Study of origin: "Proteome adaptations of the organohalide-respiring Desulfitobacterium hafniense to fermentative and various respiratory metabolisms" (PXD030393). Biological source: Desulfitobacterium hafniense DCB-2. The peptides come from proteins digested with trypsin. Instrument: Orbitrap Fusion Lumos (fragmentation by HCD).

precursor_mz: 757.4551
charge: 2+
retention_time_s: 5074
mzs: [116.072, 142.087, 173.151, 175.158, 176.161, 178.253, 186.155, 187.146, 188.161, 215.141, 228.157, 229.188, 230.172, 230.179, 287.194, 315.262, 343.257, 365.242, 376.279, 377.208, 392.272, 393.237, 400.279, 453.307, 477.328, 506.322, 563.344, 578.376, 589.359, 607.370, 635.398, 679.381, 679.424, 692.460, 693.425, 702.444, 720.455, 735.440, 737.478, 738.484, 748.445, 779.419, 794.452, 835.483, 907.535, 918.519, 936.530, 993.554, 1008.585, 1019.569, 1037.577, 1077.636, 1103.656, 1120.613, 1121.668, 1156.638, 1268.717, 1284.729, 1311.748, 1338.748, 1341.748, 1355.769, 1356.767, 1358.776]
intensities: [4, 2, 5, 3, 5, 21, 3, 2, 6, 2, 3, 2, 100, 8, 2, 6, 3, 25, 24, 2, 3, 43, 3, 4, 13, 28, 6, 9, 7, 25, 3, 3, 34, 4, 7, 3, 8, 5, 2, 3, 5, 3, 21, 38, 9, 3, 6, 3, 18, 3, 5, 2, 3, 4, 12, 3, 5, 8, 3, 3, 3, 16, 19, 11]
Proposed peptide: [TMT6plex]-YLTIDTTTK[TMT6plex], 99%
Molecular formula: C63[13C]8H118N12[15N]2O21; Precursor mass error: +10.0 ppm; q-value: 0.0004; Protein: Peptidase M22 glycoprotease (Dhaf_1391, B8G2C9); Position in protein: 3-11; Organism: Desulfitobacterium hafniense; Order not shown by the fragments: none
Assigned peaks: 376.28: y1, 477.33: y2, 578.38: y3, 679.42: y4, 794.45: y5, 907.54: y6, 1008.59: y7, 1121.67: y8, 393.24: b1, 506.32: b2, 607.37: b3, 720.46: b4, 835.48: b5, 936.53: b6, 1037.58: b7, 1103.66: y8-H2O, 589.36: b3-H2O, 702.44: b4-H2O, 918.52: b6-H2O, 1019.57: b7-H2O, 1120.61: b8-H2O, 365.24: a1, 692.46: a4, 748.45: precursor-H2O++, 187.15: internal LT-CO, 215.14: internal LT, 230.17: cleaved tag